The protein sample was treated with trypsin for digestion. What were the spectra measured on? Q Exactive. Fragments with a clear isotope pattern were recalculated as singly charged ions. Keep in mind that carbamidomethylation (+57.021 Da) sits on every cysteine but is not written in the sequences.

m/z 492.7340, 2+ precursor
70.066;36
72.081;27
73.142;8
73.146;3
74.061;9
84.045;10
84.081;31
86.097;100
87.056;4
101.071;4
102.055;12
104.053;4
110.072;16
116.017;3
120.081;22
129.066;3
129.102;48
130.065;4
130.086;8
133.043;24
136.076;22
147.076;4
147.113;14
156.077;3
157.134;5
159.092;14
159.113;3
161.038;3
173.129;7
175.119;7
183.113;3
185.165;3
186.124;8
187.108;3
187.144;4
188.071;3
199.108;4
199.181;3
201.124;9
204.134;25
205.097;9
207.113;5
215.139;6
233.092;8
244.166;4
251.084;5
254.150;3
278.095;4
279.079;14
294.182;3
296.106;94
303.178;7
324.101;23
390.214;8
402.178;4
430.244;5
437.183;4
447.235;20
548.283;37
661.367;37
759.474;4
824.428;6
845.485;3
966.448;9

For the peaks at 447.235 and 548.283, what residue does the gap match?
The gap amounts to 101.048; the matching residue is threonine (T) at residue mass 101.048.

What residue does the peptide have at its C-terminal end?
K, that is, lysine.

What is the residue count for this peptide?
Its length is 8 residues.

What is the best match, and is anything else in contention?
  CYITGWGK, probability 99%

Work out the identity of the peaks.
immonium T (74.061); immonium K-NH3 (84.081); immonium L/I (86.097); y1-H2O (129.102); y1-NH3 (130.086); a1 (133.043); immonium Y (136.076); y1 (147.113); immonium W (159.092); y2-H2O (186.124); y2-NH3 (187.108); internal-IT-CO (187.144); y2 (204.134); internal-IT (215.139); a2 (296.106); b2 (324.101); y3 (390.214); internal-TGWG (402.178); b3 (437.183); y4 (447.235); y5 (548.283); y6 (661.367); y7 (824.428)

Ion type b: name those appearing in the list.
b2 and b3.